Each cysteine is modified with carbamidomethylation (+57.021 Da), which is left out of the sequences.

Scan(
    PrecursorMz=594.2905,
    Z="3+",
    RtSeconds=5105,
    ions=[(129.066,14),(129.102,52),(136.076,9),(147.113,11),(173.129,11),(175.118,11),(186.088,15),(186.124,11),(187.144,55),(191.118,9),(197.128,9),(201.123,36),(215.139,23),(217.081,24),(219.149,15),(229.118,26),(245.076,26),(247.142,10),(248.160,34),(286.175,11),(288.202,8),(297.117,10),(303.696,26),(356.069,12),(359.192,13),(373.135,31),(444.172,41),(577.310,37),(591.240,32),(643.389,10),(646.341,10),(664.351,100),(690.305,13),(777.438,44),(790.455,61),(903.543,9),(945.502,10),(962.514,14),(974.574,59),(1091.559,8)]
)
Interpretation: DEQAFVEGQISSIETK [confident, 99%]
Modified residues: none | Molecular formula: C76H121N19O30 | Calculated monoisotopic mass: 1779.8527 Da | Bonds covered: 10 of 15 | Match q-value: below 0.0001 | From protein: Transcription elongation factor GreA (greA, Q8DSP7) | Neutral mass: 1779.850 Da | Residues the ladder does not order: D1-E2, G8-Q9, S11-E14
Fragment annotation:
  147.113 y1
  248.160 y2
  664.351 y6
  777.438 y7
  962.514 y9
  1091.559 y10
  245.076 b2
  373.135 b3
  444.172 b4
  591.240 b5
  690.305 b6
  129.102 y1-H2O
  359.192 y3-H2O
  646.341 y6-H2O
  217.081 a2
  173.129 IS-CO internal
  186.088 GQ internal
  201.123 IS internal
  219.149 FV-CO internal
  229.118 VE internal
  247.142 FV internal
Likely also present: TIAIFINQLR, 2+, precursor 594.86. Ions: y1 175.118, b2 215.139, b3 286.175, y2 288.202, y5 643.389, y6 790.455, y7 903.543, y8 974.574

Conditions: The sample was taken from Streptococcus mutans serotype C. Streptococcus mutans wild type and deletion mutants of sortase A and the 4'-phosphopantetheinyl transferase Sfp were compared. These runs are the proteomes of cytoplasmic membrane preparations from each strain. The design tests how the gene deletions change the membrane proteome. Digest: trypsin. The peptides were measured on Q Exactive HF.